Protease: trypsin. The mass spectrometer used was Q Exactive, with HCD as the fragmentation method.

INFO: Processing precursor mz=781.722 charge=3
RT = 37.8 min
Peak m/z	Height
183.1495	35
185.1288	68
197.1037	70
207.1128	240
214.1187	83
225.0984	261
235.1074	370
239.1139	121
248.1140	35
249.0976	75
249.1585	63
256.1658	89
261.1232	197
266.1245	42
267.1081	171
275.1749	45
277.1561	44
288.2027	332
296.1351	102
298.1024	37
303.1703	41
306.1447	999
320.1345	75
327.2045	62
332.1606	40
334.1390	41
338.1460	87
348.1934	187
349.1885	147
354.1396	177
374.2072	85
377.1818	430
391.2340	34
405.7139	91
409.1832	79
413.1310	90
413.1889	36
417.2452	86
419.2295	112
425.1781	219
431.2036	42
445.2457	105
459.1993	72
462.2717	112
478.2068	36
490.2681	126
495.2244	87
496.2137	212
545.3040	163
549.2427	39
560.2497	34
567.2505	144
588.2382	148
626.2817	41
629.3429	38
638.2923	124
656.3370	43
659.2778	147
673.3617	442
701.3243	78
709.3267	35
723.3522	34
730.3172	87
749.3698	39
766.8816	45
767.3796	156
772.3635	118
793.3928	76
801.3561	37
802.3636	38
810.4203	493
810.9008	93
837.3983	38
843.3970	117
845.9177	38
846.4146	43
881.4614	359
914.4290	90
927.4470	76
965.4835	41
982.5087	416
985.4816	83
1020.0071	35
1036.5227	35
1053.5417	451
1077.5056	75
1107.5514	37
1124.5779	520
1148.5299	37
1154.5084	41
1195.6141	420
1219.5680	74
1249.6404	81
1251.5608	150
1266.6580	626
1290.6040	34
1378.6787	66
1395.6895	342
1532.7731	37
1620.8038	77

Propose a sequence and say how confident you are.
AAYALYASHEAAAATAHQQELR
Conf.: near certain

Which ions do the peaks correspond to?
185.13	int AL
197.10	int SH-28
207.11	int AY-28
214.12	int AAA
225.10	int SH
235.11	int AY
239.11	int HE-28
249.10	int HE-18
249.16	int LY-28
266.12	int HQ
267.11	int HE
277.16	int LY
288.20	y2
296.14	int ASH
306.14	b3
320.13	int HEA-18
338.15	int HEA
348.19	int YAL
349.19	a4
354.14	int SHE
377.18	b4
405.71	y6^2+
409.18	int HEAA
417.25	y3
419.23	int AYAL
425.18	int ASHE
459.20	int YASH
462.27	a5
490.27	b5
545.30	y4
656.34	y5-17
673.36	y5
766.88	y14^2+
767.38	b16^2+
793.39	b8-18
810.42	y6
837.40	y16-17^2+
845.92	y16^2+
846.41	y16^2+ M+1
881.46	y7
927.45	y17^2+
965.48	y8-17
982.51	y8
1036.52	y9-17
1053.54	y9
1077.51	b10
1107.55	y10-17
1124.58	y10
1148.53	b11
1195.61	y11
1219.57	b12
1249.64	y12-17
1266.66	y12
1290.60	b13
1378.68	y13-17
1395.69	y13
1532.77	y14

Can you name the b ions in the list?
b3, b4, b5, b10, b11, b12, b13 and b16.

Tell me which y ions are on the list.
y2, y3, y4, y5, y6, y7, y8, y9, y10, y11, y12, y13, y14, y16 and y17.

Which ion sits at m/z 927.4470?
The peak at m/z 927.4470 is the ion y17^2+, which here means the last 17 residues (YASHEAAAATAHQQELR), charge 2+.

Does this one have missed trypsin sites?
It has none.